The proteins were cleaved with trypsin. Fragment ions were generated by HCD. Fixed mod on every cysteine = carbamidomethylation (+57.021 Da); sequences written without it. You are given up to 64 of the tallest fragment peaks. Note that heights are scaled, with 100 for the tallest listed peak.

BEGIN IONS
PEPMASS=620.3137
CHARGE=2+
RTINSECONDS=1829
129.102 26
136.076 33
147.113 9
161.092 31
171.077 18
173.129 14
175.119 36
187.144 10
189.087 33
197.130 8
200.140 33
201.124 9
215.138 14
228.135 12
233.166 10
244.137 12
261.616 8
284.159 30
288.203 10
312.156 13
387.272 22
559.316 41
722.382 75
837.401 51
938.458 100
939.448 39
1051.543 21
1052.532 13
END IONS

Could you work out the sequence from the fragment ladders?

The neutral mass calculated from the precursor m/z 620.3137 and charge 2+ is 1238.613 Da.

The y ions, taken from the C-terminus, build up from water plus a proton (19.018):
y1 175.119: +156.101 = R
y2 288.203: +113.084 = L/I
y3 387.272: +99.069 = V
y5 559.316: +172.044 = tentatively D + G, order unknown
y6 722.382: +163.066 = Y
y7 837.401: +115.019 = D
y8 938.458: +101.057 = T
y9 1051.543: +113.085 = L/I
Intact peptide (MH+) less the final y ion: 188.08 = tentatively G + M, or S + T, order unknown

Putting the steps together: [gap 188.08]LTDY[gap 172.044]VLR. This is not a full sequence. L = Leu or Ile.

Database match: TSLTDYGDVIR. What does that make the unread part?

Gap 188.08 -> TS (188.080)
Gap 172.044 -> GD (172.048)
The peptide's calculated mass is 1238.614 Da.

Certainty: almost certain
Marked peaks: 175.12 y1+ | 288.20 y2+ | 387.27 y3+ | 559.32 y5+ | 722.38 y6+ | 837.40 y7+ | 938.46 y8+ | 1051.54 y9+ | 189.09 b2+ | 171.08 b2-H2O+ | 284.16 b3-H2O+ | 161.09 a2+ | 173.13 internal-SL-CO | 187.14 internal-LT-CO | 197.13 internal-LT-H2O | 201.12 internal-SL | 215.14 internal-LT | 136.08 imm. Y